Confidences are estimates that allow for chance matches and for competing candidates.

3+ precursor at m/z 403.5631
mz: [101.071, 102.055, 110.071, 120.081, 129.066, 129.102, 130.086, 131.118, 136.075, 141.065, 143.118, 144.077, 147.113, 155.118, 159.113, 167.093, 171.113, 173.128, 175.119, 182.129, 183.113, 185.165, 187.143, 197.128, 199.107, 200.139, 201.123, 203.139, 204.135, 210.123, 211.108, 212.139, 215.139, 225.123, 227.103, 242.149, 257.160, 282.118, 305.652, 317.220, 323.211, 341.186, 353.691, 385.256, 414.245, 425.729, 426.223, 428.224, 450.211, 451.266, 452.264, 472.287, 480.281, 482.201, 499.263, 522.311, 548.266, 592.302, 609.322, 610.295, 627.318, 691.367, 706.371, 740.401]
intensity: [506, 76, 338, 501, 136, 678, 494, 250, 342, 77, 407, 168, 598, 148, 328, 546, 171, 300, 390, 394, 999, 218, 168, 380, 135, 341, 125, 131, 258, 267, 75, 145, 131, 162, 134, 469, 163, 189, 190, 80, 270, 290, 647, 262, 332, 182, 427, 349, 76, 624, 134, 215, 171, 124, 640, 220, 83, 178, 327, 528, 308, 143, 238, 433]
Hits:
  QVLQLQASH(+57.02)K: 75%
Identified fragments: a1 (101.07) | Imm-H (110.07) | y1-H2O (129.10) | y1-NH3 (130.09) | y1 (147.11) | a2 (200.14) | b2-H2O (210.12) | b2-NH3 (211.11) | y5-NH3 2+ (305.65) | y7-H2O 2+ (425.73) | y7-NH3 2+ (426.22) | y3 (428.22) | b4-H2O (451.27) | y4 (499.26) | y5-NH3 (610.30) | y5 (627.32) | y6 (740.40)

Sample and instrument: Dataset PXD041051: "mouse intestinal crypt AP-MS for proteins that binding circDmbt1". Sample from Mus musculus. Experimental condition: material: intestinal crypt protein extract; treatment: control RNA probe pull-down; extract: biotin RNA probe pull-down eluate. The protease used was trypsin. Setup: Q Exactive, HCD.